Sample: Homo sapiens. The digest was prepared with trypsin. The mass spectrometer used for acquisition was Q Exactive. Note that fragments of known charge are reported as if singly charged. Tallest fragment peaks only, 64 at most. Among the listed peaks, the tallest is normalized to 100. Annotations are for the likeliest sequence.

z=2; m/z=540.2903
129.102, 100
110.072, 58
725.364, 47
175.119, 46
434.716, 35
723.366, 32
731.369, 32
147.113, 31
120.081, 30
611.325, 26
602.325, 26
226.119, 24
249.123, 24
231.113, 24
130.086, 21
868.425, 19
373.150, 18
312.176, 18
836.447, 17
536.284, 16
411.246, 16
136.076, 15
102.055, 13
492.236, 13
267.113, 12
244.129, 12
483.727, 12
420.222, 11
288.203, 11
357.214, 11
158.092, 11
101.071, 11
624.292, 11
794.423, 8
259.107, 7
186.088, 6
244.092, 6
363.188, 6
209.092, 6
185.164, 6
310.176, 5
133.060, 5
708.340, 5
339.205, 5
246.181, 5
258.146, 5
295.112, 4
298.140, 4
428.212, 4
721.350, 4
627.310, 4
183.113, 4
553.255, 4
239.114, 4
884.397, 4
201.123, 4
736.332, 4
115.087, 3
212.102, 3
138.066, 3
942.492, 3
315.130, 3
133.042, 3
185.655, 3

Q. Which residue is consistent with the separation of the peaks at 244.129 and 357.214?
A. The observed gap, 113.085, agrees with the residue mass of leucine or isoleucine (L/I), 113.084.

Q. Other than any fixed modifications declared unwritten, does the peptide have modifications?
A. No, none to report.

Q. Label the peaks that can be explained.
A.
imm E	102.055
y1-H2O	129.102
y1-NH3	130.086
imm Y	136.076
y1	147.113
b2-H2O	226.119
b2	244.129
y2	310.176
b6-H2O++	312.176
int. ANE	315.130
b3-H2O	339.205
b3	357.214
y4	553.255
y5	624.292
y6	723.366
y7	836.447

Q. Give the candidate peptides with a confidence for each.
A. DKIVANEYK
Chance of being right: 99%

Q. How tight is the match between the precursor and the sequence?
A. Using the theoretical m/z of 540.2902, one obtains an error of +0.2 ppm.

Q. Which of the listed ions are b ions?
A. b2 and b3.